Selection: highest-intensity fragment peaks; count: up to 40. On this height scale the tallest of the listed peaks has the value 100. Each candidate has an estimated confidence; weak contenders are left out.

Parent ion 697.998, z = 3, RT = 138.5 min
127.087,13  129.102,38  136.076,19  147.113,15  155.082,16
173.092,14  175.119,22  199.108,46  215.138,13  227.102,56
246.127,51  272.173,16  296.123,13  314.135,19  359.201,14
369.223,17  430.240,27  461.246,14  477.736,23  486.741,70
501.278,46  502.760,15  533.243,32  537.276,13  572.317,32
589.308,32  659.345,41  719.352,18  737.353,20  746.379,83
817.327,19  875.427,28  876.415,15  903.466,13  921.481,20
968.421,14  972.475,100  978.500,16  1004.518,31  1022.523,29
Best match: ELS(+79.97)RPGDLATPESSAAASPR (confident, 99%)
PTMs: phosphorylation on S3
Formula: C83H139N26O35P
Calculated mass: 2090.9634 Da
Bond coverage: 10 of 19
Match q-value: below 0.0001
Source protein: Spermatogenesis-associated protein 2-like protein (SPATA2L, Q8IUW3)
Taxon: Homo sapiens
Neutral mass: 2090.972 Da
Order not shown by the fragments: E1-T10
Assignments: 127.087 [internal PG-CO] | 155.082 [internal PG] | 173.092 [internal AT] | 175.119 [y(1)] | 199.108 [internal TP] | 215.138 [a(2)] | 227.102 [internal PE] | 272.173 [y(2)] | 296.123 [internal PES-H2O] | 314.135 [internal PES] | 359.201 [y(3)] | 430.240 [y(4)] | 461.246 [b(9)-H3PO4(2+)] | 477.736 [y(10)-H2O(2+)] | 486.741 [y(10)(2+)] | 501.278 [y(5)] | 572.317 [y(6)] | 659.345 [y(7)] | 737.353 [b(7)-H3PO4] | 746.379 [y(8)] | 817.327 [b(7)-H2O] | 875.427 [y(9)] | 921.481 [b(9)-H3PO4] | 972.475 [y(10)] | 1022.523 [b(10)-H3PO4]

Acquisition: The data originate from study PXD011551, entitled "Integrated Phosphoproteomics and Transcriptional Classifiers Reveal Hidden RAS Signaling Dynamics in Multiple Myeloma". Derived from Homo sapiens. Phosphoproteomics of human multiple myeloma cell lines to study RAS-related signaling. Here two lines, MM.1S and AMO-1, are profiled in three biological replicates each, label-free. Sample details: health: multiple myeloma; strain: MM.1S; extract: phosphopeptide enrichment (Fe3+-IMAC). Peptides were generated by digestion with trypsin. MS/MS on Q Exactive Plus, fragmentation by HCD.